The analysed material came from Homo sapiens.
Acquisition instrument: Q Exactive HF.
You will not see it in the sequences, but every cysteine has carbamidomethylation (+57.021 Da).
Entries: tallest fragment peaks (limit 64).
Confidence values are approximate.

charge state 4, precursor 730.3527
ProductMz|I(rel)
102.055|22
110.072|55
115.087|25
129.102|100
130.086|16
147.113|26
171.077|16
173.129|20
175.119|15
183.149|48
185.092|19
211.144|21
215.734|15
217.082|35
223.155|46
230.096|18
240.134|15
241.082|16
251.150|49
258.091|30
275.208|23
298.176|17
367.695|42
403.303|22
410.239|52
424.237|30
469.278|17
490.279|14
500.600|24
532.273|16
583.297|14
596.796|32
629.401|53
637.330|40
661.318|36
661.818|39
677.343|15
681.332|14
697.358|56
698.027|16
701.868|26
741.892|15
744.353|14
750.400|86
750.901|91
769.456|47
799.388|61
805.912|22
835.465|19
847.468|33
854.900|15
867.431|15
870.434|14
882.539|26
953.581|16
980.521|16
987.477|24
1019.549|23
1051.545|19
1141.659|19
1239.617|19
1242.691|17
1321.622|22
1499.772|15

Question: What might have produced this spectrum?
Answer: HIKEEPLSEEEPCTSTAIAS[Phospho]PEKKK
Probability: 99%

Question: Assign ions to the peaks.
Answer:
y1+: 147.11
y2+: 275.21
y3+: 403.30
y5+: 629.40
y7+: 867.43
y8+: 980.52
y9+: 1051.55
y14++: 799.39
b2+: 251.15
b5+: 637.33
b6++: 367.70
b7+: 847.47
b7++: 424.24
b9++: 532.27
b10++: 596.80
b11+: 1321.62
b11++: 661.32
y1-H2O+: 129.10
y1-NH3+: 130.09
y7-H3PO4+: 769.46
y8-H3PO4+: 882.54
y9-H3PO4+: 953.58
y11-H3PO4+: 1141.66
y12-H3PO4+: 1242.69
y13-H3PO4++: 701.87
y14-H3PO4+: 1499.77
y14-H3PO4++: 750.40
y15-H2O++: 854.90
y18-H3PO4++: 987.48
b4-H2O+: 490.28
a2+: 223.16
PL-CO internal: 183.15
PL internal: 211.14
SE internal: 217.08
PC-CO internal: 230.10
PC internal: 258.09
PLS internal: 298.18
E immonium: 102.06
H immonium: 110.07
b11++ M+1: 661.82
y14-H3PO4++ M+1: 750.90